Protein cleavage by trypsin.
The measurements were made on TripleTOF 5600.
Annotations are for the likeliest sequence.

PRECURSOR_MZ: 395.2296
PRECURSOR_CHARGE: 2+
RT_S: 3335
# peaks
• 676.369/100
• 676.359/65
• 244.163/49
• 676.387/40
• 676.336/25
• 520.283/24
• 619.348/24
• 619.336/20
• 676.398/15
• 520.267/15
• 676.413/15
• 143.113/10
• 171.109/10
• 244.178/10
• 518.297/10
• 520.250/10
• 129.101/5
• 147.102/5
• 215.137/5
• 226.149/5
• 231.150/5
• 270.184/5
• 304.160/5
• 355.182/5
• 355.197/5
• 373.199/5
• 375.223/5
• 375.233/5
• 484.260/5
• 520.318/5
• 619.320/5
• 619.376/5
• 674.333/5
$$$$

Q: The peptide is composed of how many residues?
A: 7 amino acid residues.

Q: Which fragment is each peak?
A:
m/z 244.163: y2
m/z 520.283: y4
m/z 619.348: y5
m/z 676.369: y6
m/z 270.184: b3
m/z 129.101: y1-H2O
m/z 355.197: y3-H2O

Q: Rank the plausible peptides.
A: LGVFEPK (almost certain)

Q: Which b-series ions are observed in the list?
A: b3.

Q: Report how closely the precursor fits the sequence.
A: Using the theoretical m/z of 395.2289, one obtains an error of +1.8 ppm.

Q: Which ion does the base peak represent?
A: What appears at m/z 676.369 is y6, namely the last 6 residues (GVFEPK), charge 1+.